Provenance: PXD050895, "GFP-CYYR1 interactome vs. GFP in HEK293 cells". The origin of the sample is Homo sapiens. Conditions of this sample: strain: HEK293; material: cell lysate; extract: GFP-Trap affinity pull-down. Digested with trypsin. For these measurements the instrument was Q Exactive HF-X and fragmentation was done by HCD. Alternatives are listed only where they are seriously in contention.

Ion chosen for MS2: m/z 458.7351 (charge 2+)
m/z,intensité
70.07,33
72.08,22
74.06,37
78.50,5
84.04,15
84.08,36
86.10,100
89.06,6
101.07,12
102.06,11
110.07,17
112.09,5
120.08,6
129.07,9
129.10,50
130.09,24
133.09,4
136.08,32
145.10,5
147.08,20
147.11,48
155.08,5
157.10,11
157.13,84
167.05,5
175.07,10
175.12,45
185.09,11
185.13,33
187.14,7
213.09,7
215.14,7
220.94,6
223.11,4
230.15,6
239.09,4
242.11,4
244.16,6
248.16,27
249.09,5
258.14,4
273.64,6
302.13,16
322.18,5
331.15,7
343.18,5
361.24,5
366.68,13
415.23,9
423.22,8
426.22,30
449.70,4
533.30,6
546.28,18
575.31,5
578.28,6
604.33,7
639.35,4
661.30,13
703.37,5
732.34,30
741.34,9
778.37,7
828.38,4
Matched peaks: 175.12 [y1] | 322.18 [y2] | 546.28 [y4] | 273.64 [y4²⁺] | 661.30 [y5] | 331.15 [y5²⁺] | 732.34 [y6] | 366.68 [y6²⁺] | 423.22 [y7²⁺] | 185.13 [b2] | 157.13 [a2] | 86.10 [L/I immonium] | 110.07 [H immonium] | 112.09 [R-NH3 immonium] | 120.08 [F immonium]
Potential peptides:
  ALADSHFR | 0.99
Chemical formula: C40H61N13O12
Calculated mass: 915.4563 Da
Precursor mass error: -0.7 ppm
Intensity explained: 39%
Bond coverage: 6 of 7
From protein: 2-oxoglutarate and iron-dependent oxygenase JMJD4 (JMJD4, Q9H9V9)
Location: 7-14
Taxon: Homo sapiens
Neutral mass: 915.456 Da
Stretches of unproven order: S5-H6